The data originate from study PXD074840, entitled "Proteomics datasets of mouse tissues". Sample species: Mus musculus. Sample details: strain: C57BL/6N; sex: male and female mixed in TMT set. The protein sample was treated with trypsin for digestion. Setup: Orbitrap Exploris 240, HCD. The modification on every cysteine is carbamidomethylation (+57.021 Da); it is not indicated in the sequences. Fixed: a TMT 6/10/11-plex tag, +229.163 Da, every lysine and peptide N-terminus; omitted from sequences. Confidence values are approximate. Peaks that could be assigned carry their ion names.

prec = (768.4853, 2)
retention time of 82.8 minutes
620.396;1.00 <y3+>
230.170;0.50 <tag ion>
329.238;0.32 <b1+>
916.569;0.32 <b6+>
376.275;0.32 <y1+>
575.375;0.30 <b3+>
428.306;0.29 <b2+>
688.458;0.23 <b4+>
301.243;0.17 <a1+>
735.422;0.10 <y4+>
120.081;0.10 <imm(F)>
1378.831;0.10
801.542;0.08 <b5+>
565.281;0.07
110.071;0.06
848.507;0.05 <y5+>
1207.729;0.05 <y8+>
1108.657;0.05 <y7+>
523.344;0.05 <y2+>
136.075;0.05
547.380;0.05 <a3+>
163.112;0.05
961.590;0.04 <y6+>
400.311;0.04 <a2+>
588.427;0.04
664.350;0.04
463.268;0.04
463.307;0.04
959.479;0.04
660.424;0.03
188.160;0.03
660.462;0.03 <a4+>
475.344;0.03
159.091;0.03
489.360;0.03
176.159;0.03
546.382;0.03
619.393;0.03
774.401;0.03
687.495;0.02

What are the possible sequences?
VVFLIDPFK [99%]